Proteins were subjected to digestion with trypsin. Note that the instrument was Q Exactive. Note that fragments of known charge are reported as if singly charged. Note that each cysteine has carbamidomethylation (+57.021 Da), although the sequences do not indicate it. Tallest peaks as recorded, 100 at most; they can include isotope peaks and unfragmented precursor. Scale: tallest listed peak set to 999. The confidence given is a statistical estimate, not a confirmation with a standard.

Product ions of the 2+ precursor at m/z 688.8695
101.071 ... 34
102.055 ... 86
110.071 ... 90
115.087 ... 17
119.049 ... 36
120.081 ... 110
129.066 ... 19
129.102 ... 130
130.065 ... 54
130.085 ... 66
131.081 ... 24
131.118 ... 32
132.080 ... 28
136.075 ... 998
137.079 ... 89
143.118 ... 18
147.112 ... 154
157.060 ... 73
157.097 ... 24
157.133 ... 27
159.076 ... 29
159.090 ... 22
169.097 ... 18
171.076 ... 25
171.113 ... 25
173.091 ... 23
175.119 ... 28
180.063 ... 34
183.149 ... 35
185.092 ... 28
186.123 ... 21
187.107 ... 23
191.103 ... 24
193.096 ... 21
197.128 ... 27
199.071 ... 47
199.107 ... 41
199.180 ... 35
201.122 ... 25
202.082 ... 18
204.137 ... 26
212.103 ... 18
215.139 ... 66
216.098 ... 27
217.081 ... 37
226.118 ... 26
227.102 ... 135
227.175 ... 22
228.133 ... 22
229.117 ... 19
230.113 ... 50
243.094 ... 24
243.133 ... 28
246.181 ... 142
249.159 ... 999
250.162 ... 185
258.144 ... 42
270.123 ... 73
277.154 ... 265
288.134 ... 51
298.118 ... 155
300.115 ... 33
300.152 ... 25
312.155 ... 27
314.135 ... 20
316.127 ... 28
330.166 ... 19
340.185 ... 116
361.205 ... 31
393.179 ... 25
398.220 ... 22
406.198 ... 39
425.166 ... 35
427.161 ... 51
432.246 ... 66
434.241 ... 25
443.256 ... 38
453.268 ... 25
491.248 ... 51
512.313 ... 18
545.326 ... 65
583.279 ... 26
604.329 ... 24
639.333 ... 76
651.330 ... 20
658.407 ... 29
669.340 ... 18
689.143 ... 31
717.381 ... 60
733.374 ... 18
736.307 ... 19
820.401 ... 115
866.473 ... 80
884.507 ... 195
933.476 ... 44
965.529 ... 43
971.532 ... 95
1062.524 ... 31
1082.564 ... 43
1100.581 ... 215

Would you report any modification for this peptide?
No modification to report.

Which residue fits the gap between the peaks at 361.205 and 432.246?
For a gap of 71.041, the match is alanine (A), with residue mass 71.037.

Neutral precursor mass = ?
1375.724 Da, the result of (m/z minus 1.00728) times 2.

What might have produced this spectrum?
YIESPELIADVK, 0.99

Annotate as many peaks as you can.
  102.055 immonium E
  129.102 y1-H2O
  130.085 y1-NH3
  136.075 immonium Y
  137.079 immonium Y 13C
  147.112 y1
  157.097 SP-CO internal
  185.092 SP internal
  199.071 ES-H2O internal
  199.107 PE-CO internal
  199.180 LI-CO internal
  215.139 IE-CO internal
  217.081 ES internal
  227.102 PE internal
  227.175 LI internal
  243.133 IE internal
  246.181 y2
  249.159 a2
  250.162 a2 13C
  277.154 b2
  300.152 IAD internal
  312.155 IES-H2O internal
  314.135 ESP internal
  330.166 IES internal
  340.185 PEL internal
  361.205 y3
  406.198 b3
  432.246 y4
  434.241 y8-NH3++
  453.268 PELI internal
  545.326 y5
  639.333 PELIAD internal
  658.407 y6
  884.507 y8
  971.532 y9
  1082.564 y10-H2O
  1100.581 y10